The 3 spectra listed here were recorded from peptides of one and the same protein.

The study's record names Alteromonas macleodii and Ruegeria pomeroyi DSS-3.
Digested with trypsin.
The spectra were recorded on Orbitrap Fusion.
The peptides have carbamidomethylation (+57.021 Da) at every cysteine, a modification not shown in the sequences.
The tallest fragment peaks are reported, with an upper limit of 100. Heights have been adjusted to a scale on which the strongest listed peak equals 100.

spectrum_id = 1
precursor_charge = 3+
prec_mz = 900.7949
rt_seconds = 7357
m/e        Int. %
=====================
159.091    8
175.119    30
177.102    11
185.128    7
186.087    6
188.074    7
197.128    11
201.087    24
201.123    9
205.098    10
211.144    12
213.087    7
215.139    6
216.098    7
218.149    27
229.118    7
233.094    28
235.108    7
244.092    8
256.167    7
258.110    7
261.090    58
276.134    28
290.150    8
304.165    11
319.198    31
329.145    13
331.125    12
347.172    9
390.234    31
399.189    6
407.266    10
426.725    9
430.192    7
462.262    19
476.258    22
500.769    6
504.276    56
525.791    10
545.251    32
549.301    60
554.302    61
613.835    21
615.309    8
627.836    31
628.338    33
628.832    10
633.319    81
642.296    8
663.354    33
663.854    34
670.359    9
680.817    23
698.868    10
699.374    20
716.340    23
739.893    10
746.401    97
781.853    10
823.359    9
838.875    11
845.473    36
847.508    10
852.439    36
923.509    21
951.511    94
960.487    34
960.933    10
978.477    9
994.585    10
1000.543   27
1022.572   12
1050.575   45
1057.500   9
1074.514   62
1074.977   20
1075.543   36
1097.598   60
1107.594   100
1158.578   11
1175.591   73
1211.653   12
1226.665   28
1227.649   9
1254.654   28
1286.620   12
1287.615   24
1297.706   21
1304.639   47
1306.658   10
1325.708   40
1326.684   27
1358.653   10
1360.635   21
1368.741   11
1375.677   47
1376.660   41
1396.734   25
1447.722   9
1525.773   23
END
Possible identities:
  MEAGRPPLVVGFAAETNDVIENATAK | 99%
Interpreted peaks: 177.102 (internal GF-28), 186.087 (internal NA), 201.087 (internal EA), 201.123 (y2-17), 205.098 (internal GF), 211.144 (internal PL), 216.098 (internal TN), 218.149 (y2), 233.094 (a2), 244.092 (internal EN), 256.167 (internal VVG), 258.110 (internal EAG), 261.090 (b2), 276.134 (internal GFA), 290.150 (internal FAA), 304.165 (internal VGF), 319.198 (y3), 329.145 (internal NDV), 331.125 (internal TND), 347.172 (internal GFAA), 390.234 (y4), 407.266 (internal PPLV), 426.725 (b8^2), 430.192 (internal TNDV), 476.258 (b9^2), 504.276 (y5), 525.791 (b10^2), 545.251 (b5), 554.302 (b11^2), 615.309 (y6-18), 627.836 (b12^2), 628.338 (b12^2 M+1), 633.319 (y6), 642.296 (b6), 663.354 (b13^2), 663.854 (b13^2 M+1), 698.868 (b14^2), 746.401 (y7), 845.473 (y8), 852.439 (b8), 923.509 (a9), 951.511 (b9), 960.487 (y9), 1050.575 (b10), 1057.500 (y10-17), 1107.594 (b11), 1158.578 (y11-17), 1175.591 (y11), 1211.653 (y24-18^2), 1226.665 (a12), 1254.654 (b12), 1286.620 (y12-18), 1287.615 (y12-17), 1297.706 (a13), 1304.639 (y12), 1325.708 (b13), 1358.653 (y13-17), 1368.741 (a14), 1375.677 (y13), 1396.734 (b14), 1525.773 (b15)

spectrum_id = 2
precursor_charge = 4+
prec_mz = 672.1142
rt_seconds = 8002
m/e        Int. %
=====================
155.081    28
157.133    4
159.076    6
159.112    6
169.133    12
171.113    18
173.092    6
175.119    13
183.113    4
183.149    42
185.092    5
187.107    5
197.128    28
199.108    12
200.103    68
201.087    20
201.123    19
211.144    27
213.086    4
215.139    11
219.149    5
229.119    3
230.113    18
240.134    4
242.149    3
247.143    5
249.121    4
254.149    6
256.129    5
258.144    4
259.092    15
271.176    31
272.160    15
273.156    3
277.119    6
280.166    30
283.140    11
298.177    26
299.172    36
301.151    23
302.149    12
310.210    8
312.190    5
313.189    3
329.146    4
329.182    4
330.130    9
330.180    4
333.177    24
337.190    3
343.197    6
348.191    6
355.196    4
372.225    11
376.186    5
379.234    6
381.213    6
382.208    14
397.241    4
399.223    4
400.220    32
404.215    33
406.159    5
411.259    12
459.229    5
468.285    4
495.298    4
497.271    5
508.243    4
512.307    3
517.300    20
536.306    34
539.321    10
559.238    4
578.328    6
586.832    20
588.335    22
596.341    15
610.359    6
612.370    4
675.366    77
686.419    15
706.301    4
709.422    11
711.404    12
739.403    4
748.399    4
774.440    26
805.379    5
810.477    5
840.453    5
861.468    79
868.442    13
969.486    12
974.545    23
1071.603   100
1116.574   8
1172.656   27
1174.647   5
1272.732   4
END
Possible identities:
  GAAVTPVLTGAAEEFVTPLSVSALAGEK | 99%
Interpreted peaks: 159.076 (internal TG), 159.112 (internal SV-28), 169.133 (internal PV-28), 171.113 (internal AV), 173.092 (internal AE-28), 183.113 (internal VT-18), 183.149 (internal PL-28), 187.107 (internal SV), 197.128 (internal PV), 199.108 (internal TP), 200.103 (b3), 201.087 (internal AE), 201.123 (internal VT), 211.144 (internal PL), 215.139 (internal LT), 219.149 (internal FV-28), 230.113 (internal TGA), 242.149 (internal AAV), 247.143 (internal FV), 249.121 (internal EF-28), 254.149 (internal AVT-18), 258.144 (y2-18), 259.092 (internal EE), 271.176 (a4), 272.160 (internal AVT), 277.119 (internal EF), 280.166 (internal VTP-18), 298.177 (internal VTP), 299.172 (b4), 301.151 (internal TGAA), 310.210 (internal PVL), 312.190 (internal TPL), 313.189 (internal ALAG), 329.146 (internal GAAE), 329.182 (y7-18^2), 330.130 (internal AEE), 330.180 (internal FVT-18), 333.177 (y3), 343.197 (internal AAVT), 348.191 (internal FVT), 372.225 (a5), 376.186 (internal EFV), 382.208 (b5-18), 399.223 (internal TPLS), 400.220 (b5), 404.215 (y4), 406.159 (internal EEF), 411.259 (internal TPVL), 468.285 (internal PVLTG), 497.271 (b6), 517.300 (y5), 536.306 (y11^2), 539.321 (internal PVLTGA), 578.328 (b7-18), 586.832 (y12^2), 588.335 (y6), 596.341 (b7), 675.366 (y7), 709.422 (b8), 774.440 (y8), 810.477 (b9), 861.468 (y9), 974.545 (y10), 1071.603 (y11), 1172.656 (y12)

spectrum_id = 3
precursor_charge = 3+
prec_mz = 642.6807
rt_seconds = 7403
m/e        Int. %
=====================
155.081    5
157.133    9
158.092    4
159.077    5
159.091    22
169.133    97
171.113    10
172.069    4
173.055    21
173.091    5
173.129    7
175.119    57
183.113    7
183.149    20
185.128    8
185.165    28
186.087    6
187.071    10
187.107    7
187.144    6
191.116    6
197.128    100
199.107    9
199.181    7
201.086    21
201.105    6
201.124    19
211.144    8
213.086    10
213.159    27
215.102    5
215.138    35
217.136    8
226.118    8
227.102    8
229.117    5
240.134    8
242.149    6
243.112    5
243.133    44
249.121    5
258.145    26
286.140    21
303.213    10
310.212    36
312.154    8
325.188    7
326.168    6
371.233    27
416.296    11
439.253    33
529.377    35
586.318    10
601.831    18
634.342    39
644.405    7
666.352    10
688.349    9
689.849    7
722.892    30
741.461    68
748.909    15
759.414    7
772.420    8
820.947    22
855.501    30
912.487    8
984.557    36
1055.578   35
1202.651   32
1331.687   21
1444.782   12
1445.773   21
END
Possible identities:
  DGLPVLEFAENPDILKR | 99%
Interpreted peaks: 158.092 (y1-17), 173.055 (b2), 175.119 (y1), 258.145 (a3), 286.140 (b3), 303.213 (y2), 310.212 (internal LPV), 326.168 (internal PDI), 371.233 (y6^2), 416.296 (y3), 439.253 (internal PVLE), 529.377 (y4), 586.318 (internal PVLEF), 601.831 (y10^2), 644.405 (y5), 666.352 (y11^2), 722.892 (y12^2), 741.461 (y6), 772.420 (y13^2), 820.947 (y14^2), 855.501 (y7), 984.557 (y8), 1055.578 (y9), 1202.651 (y10), 1331.687 (y11), 1444.782 (y12)

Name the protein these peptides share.
Coenzyme A biosynthesis bifunctional protein CoaBC (coaBC, Q5LWD4, Ruegeria pomeroyi).

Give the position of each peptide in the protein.
GAAVTPVLTGAAEEFVTPLSVSALAGEK (31-58), DGLPVLEFAENPDILKR (292-308), MEAGRPPLVVGFAAETNDVIENATAK (312-337).

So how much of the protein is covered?
71 out of 398 residues (18%).